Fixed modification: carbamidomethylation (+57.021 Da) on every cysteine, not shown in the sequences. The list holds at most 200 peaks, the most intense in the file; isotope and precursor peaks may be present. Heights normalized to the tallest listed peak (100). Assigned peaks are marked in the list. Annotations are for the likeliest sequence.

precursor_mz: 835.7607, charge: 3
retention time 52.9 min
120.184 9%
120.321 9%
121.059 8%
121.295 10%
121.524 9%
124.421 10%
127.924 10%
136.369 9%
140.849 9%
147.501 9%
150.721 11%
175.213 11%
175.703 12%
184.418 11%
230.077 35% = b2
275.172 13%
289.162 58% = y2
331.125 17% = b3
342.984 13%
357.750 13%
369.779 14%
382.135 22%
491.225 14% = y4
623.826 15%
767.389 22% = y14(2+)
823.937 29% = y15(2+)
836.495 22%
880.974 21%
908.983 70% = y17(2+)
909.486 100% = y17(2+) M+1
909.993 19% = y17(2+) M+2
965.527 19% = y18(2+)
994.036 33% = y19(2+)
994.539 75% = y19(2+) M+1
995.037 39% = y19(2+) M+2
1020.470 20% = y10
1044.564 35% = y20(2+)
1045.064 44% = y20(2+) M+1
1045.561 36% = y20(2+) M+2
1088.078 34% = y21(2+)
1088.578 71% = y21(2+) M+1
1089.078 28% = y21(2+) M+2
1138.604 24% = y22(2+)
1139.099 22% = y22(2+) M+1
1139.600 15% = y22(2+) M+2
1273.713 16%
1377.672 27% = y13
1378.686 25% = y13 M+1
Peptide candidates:
1) DNTSTGLGLLRPFLSGSNALSDNR	secure
Stretches of unproven order: D1-N2, G8-L9, P12-L14, S15-L20, S21-D22, N23-R24

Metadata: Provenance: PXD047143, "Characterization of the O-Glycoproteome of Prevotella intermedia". Material from Prevotella intermedia ATCC 25611 = DSM 20706 was analysed. The sample: strain: ATCC 25611. Proteolysis was carried out with trypsin. Data acquired on Orbitrap Fusion Lumos.